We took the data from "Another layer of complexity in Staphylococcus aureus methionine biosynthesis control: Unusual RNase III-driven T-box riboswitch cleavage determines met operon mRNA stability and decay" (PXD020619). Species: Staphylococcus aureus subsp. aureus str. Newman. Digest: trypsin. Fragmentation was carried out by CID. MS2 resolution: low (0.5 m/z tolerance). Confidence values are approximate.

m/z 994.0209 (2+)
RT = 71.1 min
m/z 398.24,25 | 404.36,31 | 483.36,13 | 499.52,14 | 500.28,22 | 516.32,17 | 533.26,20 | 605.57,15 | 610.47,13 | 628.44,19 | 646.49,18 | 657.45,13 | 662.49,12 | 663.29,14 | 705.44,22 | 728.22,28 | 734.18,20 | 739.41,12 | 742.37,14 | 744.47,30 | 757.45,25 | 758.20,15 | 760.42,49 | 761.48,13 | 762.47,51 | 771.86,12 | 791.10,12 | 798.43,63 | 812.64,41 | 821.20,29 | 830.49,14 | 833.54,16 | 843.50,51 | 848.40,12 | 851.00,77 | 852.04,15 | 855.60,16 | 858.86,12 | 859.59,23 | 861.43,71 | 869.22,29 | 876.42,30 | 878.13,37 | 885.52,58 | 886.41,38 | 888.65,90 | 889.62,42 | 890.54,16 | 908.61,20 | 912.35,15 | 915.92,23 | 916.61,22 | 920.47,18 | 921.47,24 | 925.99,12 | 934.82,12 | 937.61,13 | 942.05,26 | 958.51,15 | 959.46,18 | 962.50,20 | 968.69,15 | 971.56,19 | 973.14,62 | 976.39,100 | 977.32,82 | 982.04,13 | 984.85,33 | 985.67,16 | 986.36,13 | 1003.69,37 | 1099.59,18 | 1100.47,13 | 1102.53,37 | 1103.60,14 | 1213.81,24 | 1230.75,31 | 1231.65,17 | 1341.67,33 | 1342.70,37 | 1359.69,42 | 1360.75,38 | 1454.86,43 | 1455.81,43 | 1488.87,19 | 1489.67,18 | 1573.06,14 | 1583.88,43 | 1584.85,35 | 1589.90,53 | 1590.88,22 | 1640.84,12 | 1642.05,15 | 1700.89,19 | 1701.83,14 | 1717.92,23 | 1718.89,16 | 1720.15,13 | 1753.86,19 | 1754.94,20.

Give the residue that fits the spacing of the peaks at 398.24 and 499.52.
Gap: 101.28 | Match: threonine (T) | Residue mass: 101.05

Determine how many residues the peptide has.
It has 17 residues.

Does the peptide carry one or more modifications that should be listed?
Yes, it carries carbamidomethylation on the N-terminus.

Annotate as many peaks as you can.
y4 (404.36), y5 (533.26), y6 (646.49), y7 (760.42), y8 (888.65), y9 (1003.69), y10 (1102.53), y11 (1230.75), y12 (1359.69), y13 (1488.87), y14 (1589.90), y15 (1717.92), y15++ (859.59), b3 (398.24), b4 (499.52), b5 (628.44), b6 (757.45), b7 (885.52), b9 (1099.59), b11 (1341.67), b12 (1454.86), b13 (1583.88), b14 (1640.84), b15 (1753.86), y5-NH3 (516.32), y15-NH3 (1700.89), b5-H2O (610.47), b6-H2O (739.41), parent-H2O++ (984.85), y7 iso1 (761.48), b7 iso1 (886.41), y8 iso1 (889.62), b9 iso1 (1100.47), y10 iso1 (1103.60), y11 iso1 (1231.65), y12 iso1 (1360.75), b12 iso1 (1455.81), y13 iso1 (1489.67), b13 iso1 (1584.85), y14 iso1 (1590.88), y15-NH3 iso1 (1701.83), y15 iso1 (1718.89), b15 iso1 (1754.94)

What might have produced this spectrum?
1. [Carbamidomethyl]-VLQTEEQVDKNIEGISK	fairly high

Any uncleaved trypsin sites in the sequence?
1, after K10.

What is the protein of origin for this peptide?
Tyrosine--tRNA ligase (tyrS, A6QHR2), residues 89 to 105.